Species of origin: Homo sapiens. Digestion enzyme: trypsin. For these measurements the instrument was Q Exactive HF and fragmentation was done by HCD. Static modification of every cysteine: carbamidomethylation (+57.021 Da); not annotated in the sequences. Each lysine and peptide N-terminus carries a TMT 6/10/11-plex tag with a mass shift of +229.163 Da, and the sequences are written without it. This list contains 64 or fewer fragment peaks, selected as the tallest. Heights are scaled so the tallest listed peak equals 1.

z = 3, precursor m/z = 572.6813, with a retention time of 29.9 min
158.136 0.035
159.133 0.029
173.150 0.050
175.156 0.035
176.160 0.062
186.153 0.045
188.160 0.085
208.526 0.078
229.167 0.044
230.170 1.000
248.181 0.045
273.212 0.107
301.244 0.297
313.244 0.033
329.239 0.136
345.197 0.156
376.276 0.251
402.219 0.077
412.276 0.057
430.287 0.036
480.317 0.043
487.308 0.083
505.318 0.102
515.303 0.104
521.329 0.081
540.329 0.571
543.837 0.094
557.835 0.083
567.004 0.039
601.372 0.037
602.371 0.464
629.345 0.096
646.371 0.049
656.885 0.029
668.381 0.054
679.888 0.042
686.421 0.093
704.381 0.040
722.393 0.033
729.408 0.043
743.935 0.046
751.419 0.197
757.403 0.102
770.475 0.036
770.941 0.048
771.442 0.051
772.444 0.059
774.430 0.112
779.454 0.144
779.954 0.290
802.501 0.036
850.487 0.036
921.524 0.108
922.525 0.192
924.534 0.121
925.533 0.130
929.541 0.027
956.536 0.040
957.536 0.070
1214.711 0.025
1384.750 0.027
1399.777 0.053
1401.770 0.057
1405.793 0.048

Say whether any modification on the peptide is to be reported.
The answer is no.

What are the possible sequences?
DGLNQKPEK
Est. probability: 99%
Could also be: -

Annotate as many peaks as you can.
intact tag	230.17
y3	602.37
y1	376.28
b1	345.20
b3	515.30
y2	505.32
b5	757.40
b4	629.35
y8++	686.42
a3	487.31
b6++	557.84
b2	402.22
y4++	480.32
a5	729.41
p-NH3+++	567.00
y6++	601.37

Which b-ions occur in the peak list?
b1, b2, b3, b4, b5 and b6.

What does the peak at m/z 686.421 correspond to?
m/z 686.421 is identified as y8++, representing the last 8 residues (GLNQKPEK), charge 2+.